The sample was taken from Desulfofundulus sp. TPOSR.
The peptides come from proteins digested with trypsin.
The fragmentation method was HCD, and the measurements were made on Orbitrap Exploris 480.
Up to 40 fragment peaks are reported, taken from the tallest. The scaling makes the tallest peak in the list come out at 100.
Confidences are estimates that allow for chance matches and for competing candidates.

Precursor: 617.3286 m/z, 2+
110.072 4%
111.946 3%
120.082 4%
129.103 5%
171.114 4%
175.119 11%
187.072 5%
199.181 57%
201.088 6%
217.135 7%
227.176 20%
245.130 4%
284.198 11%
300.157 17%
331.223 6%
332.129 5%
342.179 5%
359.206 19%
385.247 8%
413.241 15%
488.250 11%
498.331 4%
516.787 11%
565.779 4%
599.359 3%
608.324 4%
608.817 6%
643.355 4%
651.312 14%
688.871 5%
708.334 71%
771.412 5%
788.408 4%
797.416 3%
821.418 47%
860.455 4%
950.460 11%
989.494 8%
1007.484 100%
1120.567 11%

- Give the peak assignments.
  int. LG: 171.114
y1: 175.119
int. GE: 187.072
a2: 199.181
b2: 227.176
b3: 284.198
int. LGE: 300.157
y3-NH3: 342.179
y3: 359.206
a4: 385.247
b4: 413.241
y4: 488.250
p-H2O^2+: 608.324
p-NH3^2+: 608.817
y5: 651.312
y6: 708.334
y7: 821.418
y8: 950.460
y9: 1007.484
y10: 1120.567

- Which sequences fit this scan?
  LLGELGYEPSR
Match confidence: near certain

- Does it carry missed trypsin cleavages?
  Zero.